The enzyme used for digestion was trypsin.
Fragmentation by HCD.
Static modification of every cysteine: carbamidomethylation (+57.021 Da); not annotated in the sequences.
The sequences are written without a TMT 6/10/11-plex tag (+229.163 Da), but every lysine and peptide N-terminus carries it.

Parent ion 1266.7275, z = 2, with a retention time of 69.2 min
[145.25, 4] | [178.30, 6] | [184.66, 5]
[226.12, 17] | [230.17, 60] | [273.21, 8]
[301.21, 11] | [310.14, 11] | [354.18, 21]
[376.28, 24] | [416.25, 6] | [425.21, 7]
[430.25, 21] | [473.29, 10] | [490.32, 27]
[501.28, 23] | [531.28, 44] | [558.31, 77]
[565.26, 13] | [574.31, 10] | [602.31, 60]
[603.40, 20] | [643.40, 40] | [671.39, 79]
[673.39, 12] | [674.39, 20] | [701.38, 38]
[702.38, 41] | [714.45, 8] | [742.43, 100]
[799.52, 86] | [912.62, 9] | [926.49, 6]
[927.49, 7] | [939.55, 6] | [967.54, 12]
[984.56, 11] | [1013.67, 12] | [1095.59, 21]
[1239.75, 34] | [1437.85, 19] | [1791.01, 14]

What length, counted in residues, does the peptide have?
20 amino acid residues.

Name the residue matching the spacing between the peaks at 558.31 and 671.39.
Gap 113.08: leucine or isoleucine (L/I), residue mass 113.08.

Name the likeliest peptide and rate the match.
AEAGIAPQQPTPETLPVINK
Certainty: almost certain, 99%

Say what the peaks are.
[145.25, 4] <unknown> | [178.30, 6] <unknown> | [184.66, 5] <unknown>
[226.12, 17] <internal PQ> | [230.17, 60] <tag ion> | [273.21, 8] <a1>
[301.21, 11] <b1> | [310.14, 11] <unknown> | [354.18, 21] <internal PQQ>
[376.28, 24] <y1> | [416.25, 6] <unknown> | [425.21, 7] <unknown>
[430.25, 21] <b2> | [473.29, 10] <a3> | [490.32, 27] <y2>
[501.28, 23] <b3> | [531.28, 44] <unknown> | [558.31, 77] <b4>
[565.26, 13] <unknown> | [574.31, 10] <unknown> | [602.31, 60] <unknown>
[603.40, 20] <y3> | [643.40, 40] <a5> | [671.39, 79] <b5>
[673.39, 12] <unknown> | [674.39, 20] <unknown> | [701.38, 38] <unknown>
[702.38, 41] <unknown> | [714.45, 8] <unknown> | [742.43, 100] <b6>
[799.52, 86] <y5> | [912.62, 9] <y6> | [926.49, 6] <unknown>
[927.49, 7] <unknown> | [939.55, 6] <unknown> | [967.54, 12] <b8>
[984.56, 11] <unknown> | [1013.67, 12] <y7> | [1095.59, 21] <b9>
[1239.75, 34] <y9> | [1437.85, 19] <y11> | [1791.01, 14] <y14>

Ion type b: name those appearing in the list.
b1, b2, b3, b4, b5, b6, b8 and b9.